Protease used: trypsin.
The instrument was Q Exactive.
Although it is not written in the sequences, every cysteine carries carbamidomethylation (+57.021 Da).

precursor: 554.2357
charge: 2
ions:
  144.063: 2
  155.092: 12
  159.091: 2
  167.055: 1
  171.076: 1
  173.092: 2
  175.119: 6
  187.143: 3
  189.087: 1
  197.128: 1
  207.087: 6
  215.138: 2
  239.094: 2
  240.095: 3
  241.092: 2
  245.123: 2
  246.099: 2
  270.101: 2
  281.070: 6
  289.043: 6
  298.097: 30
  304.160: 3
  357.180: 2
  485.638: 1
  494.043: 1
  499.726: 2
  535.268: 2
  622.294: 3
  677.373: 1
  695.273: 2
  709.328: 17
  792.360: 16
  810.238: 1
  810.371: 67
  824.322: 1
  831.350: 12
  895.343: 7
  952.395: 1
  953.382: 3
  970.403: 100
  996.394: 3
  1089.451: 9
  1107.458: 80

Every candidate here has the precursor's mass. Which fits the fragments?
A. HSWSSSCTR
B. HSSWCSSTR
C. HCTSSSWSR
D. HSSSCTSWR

C: HCTSSSWSR. Matched ions (b and y): 2 for A, 2 for B, 6 for C and 2 for D.

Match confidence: high, 99%
Identified fragments: immonium W = 159.091, internal TS-H2O = 171.076, y1 = 175.119, internal TS = 189.087, y2-NH3 = 245.123, a2 = 270.101, b2 = 298.097, y5 = 622.294, y6 = 709.328, y7-H2O = 792.360, y7 = 810.371, y8-H2O = 952.395, y8-NH3 = 953.382, y8 = 970.403, p = 1107.458